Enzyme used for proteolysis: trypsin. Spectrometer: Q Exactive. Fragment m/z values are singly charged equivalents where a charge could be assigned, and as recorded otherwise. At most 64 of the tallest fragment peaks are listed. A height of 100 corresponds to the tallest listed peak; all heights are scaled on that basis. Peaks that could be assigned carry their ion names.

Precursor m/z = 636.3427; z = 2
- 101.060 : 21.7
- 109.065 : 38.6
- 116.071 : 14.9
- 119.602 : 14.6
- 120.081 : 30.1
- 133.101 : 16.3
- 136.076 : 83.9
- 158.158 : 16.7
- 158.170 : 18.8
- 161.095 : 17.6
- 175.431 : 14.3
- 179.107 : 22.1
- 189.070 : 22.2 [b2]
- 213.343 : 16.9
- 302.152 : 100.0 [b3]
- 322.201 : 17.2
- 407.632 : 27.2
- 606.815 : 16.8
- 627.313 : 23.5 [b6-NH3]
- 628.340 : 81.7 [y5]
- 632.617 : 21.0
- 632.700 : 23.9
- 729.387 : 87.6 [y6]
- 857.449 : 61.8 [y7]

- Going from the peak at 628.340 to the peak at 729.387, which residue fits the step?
  Difference 101.047, in line with threonine (T) (residue mass 101.048).

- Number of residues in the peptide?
  11 residues.

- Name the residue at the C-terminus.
  Arginine, R.

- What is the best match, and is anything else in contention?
  MGLIQTPDQLR
Estimated probability: 99%

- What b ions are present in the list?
  b2 and b3.

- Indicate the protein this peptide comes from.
  Tyrosine-protein phosphatase non-receptor type 2 (PTPN2, P17706), residues 256 to 266.